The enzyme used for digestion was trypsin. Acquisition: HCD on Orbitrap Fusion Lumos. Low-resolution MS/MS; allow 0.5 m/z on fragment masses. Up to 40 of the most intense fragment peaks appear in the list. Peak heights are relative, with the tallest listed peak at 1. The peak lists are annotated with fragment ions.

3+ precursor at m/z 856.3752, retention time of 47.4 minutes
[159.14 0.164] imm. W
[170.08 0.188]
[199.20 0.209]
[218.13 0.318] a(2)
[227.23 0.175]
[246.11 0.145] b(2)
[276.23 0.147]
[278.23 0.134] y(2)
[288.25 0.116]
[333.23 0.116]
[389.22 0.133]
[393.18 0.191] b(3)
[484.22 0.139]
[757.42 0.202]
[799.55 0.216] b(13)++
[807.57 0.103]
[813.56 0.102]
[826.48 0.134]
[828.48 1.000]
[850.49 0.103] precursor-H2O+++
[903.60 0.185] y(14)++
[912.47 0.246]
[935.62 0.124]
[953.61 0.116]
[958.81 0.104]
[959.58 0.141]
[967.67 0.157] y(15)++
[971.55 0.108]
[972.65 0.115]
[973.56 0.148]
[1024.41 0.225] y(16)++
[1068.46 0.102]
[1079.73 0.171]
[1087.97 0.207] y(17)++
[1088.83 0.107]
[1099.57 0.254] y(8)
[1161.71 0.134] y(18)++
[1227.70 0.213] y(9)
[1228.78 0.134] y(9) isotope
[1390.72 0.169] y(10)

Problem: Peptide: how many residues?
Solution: Residue count: 20.

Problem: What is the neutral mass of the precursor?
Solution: The calculation (m/z − 1.00728) × 3 returns 2566.104 Da.

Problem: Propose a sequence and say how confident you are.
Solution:
- NMM[+15.9949]QIQSDNVYKEDYNNWMK | 0.98

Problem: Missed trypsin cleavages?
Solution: Count: 1. Location: after K12.

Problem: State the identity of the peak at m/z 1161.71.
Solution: The ion y(18)++ gives the peak at m/z 1161.71; it corresponds to the last 18 residues (MQIQSDNVYKEDYNNWMK), charge 2+.

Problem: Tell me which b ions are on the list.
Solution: b2, b3 and b13.